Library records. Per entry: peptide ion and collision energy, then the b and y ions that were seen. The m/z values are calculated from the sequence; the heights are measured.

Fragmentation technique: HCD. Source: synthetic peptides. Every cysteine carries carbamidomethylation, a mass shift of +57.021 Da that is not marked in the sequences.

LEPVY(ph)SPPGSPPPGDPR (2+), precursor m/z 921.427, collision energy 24
243.134 (int. 2.0) b2
272.172 (int. 30.0) y2
439.255 (int. 2.0) b4
537.272 (int. 3.0) y11++
638.326 (int. 2.0) y6
682.285 (int. 5.0) b5
735.378 (int. 26.0) y7
769.317 (int. 11.0) b6
800.364 (int. 100.0) y15++
822.410 (int. 1.0) y8
866.370 (int. 2.0) b7
976.485 (int. 4.0) y10
1020.444 (int. 1.0) b9
1073.537 (int. 22.0) y11
1107.476 (int. 12.0) b10
1160.569 (int. 10.0) y12
1403.599 (int. 5.0) y13
1570.682 (int. 6.0) b15
1599.720 (int. 1.0) y15

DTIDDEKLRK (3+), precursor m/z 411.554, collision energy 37
147.113 (int. 8.0) y1
217.082 (int. 33.0) b2
272.700 (int. 8.0) y4++
303.214 (int. 27.0) y2
337.221 (int. 32.0) y5++
394.735 (int. 46.0) y6++
416.298 (int. 90.0) y3
452.248 (int. 89.0) y7++
508.790 (int. 25.0) y8++
544.393 (int. 61.0) y4
673.436 (int. 50.0) y5
788.462 (int. 48.0) y6
903.489 (int. 100.0) y7

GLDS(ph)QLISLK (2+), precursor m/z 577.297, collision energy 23
147.113 (int. 14.0) y1
171.113 (int. 8.0) b2
260.197 (int. 8.0) y2
286.140 (int. 7.0) b3
347.229 (int. 66.0) y3
460.313 (int. 17.0) y4
492.244 (int. 8.0) y8++
548.786 (int. 100.0) y9++
868.454 (int. 14.0) y7
983.481 (int. 30.0) y8

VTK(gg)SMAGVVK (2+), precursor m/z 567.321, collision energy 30
147.113 (int. 23.0) y1
201.123 (int. 25.0) b2
246.181 (int. 22.0) y2
402.271 (int. 11.0) y4
443.261 (int. 10.0) b3
444.734 (int. 2.0) b8++
467.263 (int. 53.0) y8++
473.308 (int. 9.0) y5
494.268 (int. 2.0) b9++
517.787 (int. 100.0) y9++
530.293 (int. 3.0) b4
604.349 (int. 19.0) y6
661.334 (int. 3.0) b5
691.381 (int. 85.0) y7
732.371 (int. 3.0) b6
789.392 (int. 7.0) b7
888.461 (int. 11.0) b8
933.519 (int. 48.0) y8
987.529 (int. 3.0) b9
1034.566 (int. 13.0) y9

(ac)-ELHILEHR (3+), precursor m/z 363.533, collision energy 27
156.593 (int. 9.0) y2++
175.119 (int. 23.0) y1
221.114 (int. 2.0) y3++
277.656 (int. 5.0) y4++
312.178 (int. 57.0) y2
334.198 (int. 14.0) y5++
402.727 (int. 100.0) y6++
422.203 (int. 23.0) b3
441.220 (int. 35.0) y3
457.740 (int. 1.0) b7++
459.269 (int. 71.0) y7++
535.287 (int. 17.0) b4
554.305 (int. 55.0) y4
648.372 (int. 5.0) b5
667.389 (int. 64.0) y5
804.448 (int. 2.0) y6

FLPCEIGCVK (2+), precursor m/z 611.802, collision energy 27
147.113 (int. 1.0) y1
261.160 (int. 7.0) b2
463.233 (int. 3.0) y4
481.725 (int. 100.0) y8++
538.267 (int. 2.0) y9++
576.317 (int. 2.0) y5
705.360 (int. 4.0) y6
865.391 (int. 5.0) y7
962.443 (int. 29.0) y8

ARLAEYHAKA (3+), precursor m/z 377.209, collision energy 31
213.627 (int. 29.0) y4++
218.150 (int. 21.0) y2
228.146 (int. 24.0) b2
271.158 (int. 2.0) b5++
289.187 (int. 26.0) y3
295.158 (int. 17.0) y5++
341.230 (int. 23.0) b3
412.267 (int. 52.0) b4
421.219 (int. 38.0) b7++
426.246 (int. 28.0) y4
456.738 (int. 15.0) b8++
520.785 (int. 7.0) b9++
529.791 (int. 31.0) y9++
541.309 (int. 100.0) b5
589.309 (int. 6.0) y5
704.373 (int. 45.0) b6
718.352 (int. 3.0) y6
789.389 (int. 2.0) y7
841.432 (int. 7.0) b7
912.469 (int. 3.0) b8

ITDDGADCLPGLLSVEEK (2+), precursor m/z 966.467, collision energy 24
147.113 (int. 4.0) y1
215.139 (int. 3.0) b2
276.155 (int. 3.0) y2
405.198 (int. 8.0) y3
445.193 (int. 8.0) b4
504.266 (int. 6.0) y4
573.251 (int. 5.0) b6
591.298 (int. 16.0) y5
688.278 (int. 8.0) b7
704.383 (int. 10.0) y6
848.309 (int. 10.0) b8
859.401 (int. 5.0) y16++
874.488 (int. 5.0) y8
909.925 (int. 6.0) y17++
961.393 (int. 19.0) b9
971.541 (int. 100.0) y9
1084.625 (int. 13.0) y10
1228.551 (int. 6.0) b12
1244.656 (int. 15.0) y11
1341.635 (int. 5.0) b13
1359.682 (int. 20.0) y12
1430.720 (int. 4.0) y13
1487.741 (int. 7.0) y14
1602.768 (int. 3.0) y15
1717.795 (int. 3.0) y16

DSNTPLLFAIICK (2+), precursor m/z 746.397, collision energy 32
147.113 (int. 5.0) y1
203.066 (int. 11.0) b2
307.143 (int. 33.0) y2
317.109 (int. 11.0) b3
418.157 (int. 32.0) b4
420.228 (int. 25.0) y3
533.312 (int. 15.0) y4
537.823 (int. 15.0) y9++
588.346 (int. 2.0) y10++
604.349 (int. 19.0) y5
628.294 (int. 1.0) b6
741.378 (int. 2.0) b7
751.417 (int. 33.0) y6
864.501 (int. 25.0) y7
959.483 (int. 2.0) b9
977.585 (int. 13.0) y8
1074.638 (int. 100.0) y9
1175.686 (int. 8.0) y10

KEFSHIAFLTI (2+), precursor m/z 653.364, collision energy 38
132.102 (int. 41.0) y1
233.150 (int. 100.0) y2
258.145 (int. 7.0) b2
315.156 (int. 35.0) b5++
346.234 (int. 3.0) y3
371.698 (int. 53.0) b6++
405.213 (int. 6.0) b3
407.216 (int. 99.0) b7++
480.751 (int. 27.0) b8++
492.245 (int. 4.0) b4
537.293 (int. 4.0) b9++
629.304 (int. 83.0) b5
742.388 (int. 24.0) b6
813.425 (int. 33.0) b7
960.494 (int. 30.0) b8
1073.578 (int. 9.0) b9
1174.625 (int. 2.0) b10

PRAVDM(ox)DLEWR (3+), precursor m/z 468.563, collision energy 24
175.119 (int. 7.0) y1
254.161 (int. 3.0) b2
270.150 (int. 17.0) b5++
302.166 (int. 6.0) y4++
343.668 (int. 19.0) b6++
361.198 (int. 45.0) y2
401.182 (int. 77.0) b7++
424.267 (int. 10.0) b4
433.197 (int. 4.0) y6++
457.724 (int. 7.0) b8++
490.241 (int. 100.0) y3
490.711 (int. 2.0) y7++
522.245 (int. 3.0) b9++
539.294 (int. 29.0) b5
603.325 (int. 33.0) y4
653.814 (int. 1.0) y10++
686.329 (int. 6.0) b6
718.352 (int. 34.0) y5
801.356 (int. 45.0) b7
865.387 (int. 2.0) y6
914.440 (int. 3.0) b8

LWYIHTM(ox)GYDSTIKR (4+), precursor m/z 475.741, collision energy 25
175.119 (int. 3.0) y1
300.171 (int. 16.0) b2
302.692 (int. 13.0) y5++
303.214 (int. 3.0) y2
360.206 (int. 2.0) y6++
396.529 (int. 1.0) y10+++
416.298 (int. 4.0) y3
442.215 (int. 19.0) y11+++
463.234 (int. 1.0) b3
470.248 (int. 3.0) y8++
479.910 (int. 9.0) y12+++
517.346 (int. 3.0) y4
534.264 (int. 100.0) y13+++
543.766 (int. 2.0) y9++
591.276 (int. 10.0) b9++
594.290 (int. 11.0) y10++
596.291 (int. 53.0) y14+++
604.378 (int. 5.0) y5
662.819 (int. 21.0) y11++
719.361 (int. 7.0) y12++
719.405 (int. 3.0) y6
800.893 (int. 6.0) y13++
939.489 (int. 1.0) y8